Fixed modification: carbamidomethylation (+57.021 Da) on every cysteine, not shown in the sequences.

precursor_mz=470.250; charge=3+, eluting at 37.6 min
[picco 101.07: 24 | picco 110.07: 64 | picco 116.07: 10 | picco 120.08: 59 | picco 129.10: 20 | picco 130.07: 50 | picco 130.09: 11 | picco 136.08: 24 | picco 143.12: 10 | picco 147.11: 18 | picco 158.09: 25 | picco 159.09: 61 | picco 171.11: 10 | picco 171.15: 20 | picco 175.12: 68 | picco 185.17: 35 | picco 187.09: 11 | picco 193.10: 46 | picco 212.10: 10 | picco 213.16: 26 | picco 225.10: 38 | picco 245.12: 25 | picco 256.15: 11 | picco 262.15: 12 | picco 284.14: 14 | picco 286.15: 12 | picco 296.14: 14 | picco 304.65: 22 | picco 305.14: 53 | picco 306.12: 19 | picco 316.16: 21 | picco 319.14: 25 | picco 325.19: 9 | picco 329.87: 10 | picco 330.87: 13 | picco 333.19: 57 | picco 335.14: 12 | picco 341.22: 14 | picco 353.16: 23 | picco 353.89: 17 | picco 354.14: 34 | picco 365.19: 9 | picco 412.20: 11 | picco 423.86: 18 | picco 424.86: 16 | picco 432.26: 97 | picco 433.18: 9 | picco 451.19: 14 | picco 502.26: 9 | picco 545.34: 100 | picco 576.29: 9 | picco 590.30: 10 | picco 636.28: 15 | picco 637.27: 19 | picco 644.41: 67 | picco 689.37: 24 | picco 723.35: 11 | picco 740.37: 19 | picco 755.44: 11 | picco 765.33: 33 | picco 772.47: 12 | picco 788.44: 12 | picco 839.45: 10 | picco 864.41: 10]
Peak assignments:
  175.12 y1+
  262.15 y2+
  333.19 y3+
  432.26 y4+
  545.34 y5+
  644.41 y6+
  772.47 y7+
  225.10 b2+
  354.14 b3+
  451.19 b4+
  637.27 b5+
  319.14 b5++
  765.33 b6+
  864.41 b7+
  158.09 y1-NH3+
  245.12 y2-NH3+
  316.16 y3-NH3+
  755.44 y7-NH3+
  433.18 b4-H2O+
  143.12 int VA-CO
  171.11 int VA
  185.17 int VL-CO
  213.16 int VL
  256.15 int PW-CO
  284.14 int PW
  341.22 int QVL
  412.20 int PWQ
  101.07 imm(Q)
  110.07 imm(H)
  159.09 imm(W)
Likeliest peptide: HSQ[Deamidated]PWQVLVASR
Confidence in the match: 99%
Modifications: deamidation on Q3; Molecular formula: C63H97N19O18; Share of listed intensity explained: 60%; Bonds covered: 10 of 11; From protein: Prostate-specific antigen (KLK3, P07288); Location: 34-45; Neutral mass: 1407.728 Da

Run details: This sample is of Homo sapiens origin. The sample: material: ejaculated spermatozoa. Cleavage enzyme: trypsin. Peptides were fragmented with HCD.